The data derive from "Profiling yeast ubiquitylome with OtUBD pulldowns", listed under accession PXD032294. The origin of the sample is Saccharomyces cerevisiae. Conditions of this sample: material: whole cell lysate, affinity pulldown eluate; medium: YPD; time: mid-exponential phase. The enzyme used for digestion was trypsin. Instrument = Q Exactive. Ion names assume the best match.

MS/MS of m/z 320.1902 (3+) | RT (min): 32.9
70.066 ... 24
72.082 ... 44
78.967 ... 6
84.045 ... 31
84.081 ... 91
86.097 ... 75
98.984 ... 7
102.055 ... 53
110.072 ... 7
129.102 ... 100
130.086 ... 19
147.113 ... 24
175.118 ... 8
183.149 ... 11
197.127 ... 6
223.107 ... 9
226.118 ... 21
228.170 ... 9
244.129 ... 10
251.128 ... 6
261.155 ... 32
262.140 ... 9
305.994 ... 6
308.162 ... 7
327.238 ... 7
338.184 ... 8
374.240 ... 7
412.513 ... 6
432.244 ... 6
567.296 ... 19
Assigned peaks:
immonium V: 72.082
immonium E-H2O: 84.045
immonium K-NH3: 84.081
immonium L/I: 86.097
immonium E: 102.055
y1-H2O: 129.102
y1-NH3: 130.086
y1: 147.113
b2: 228.170
y2-NH3: 244.129
y2: 261.155
b3: 327.238
y3: 374.240
Peptide call: KVVEEINK (prob. 99%)
Molecular formula: C42H75N11O14; Explained intensity: 75%; Bonds covered: 5 of 7; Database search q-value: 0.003; Organism: Saccharomyces cerevisiae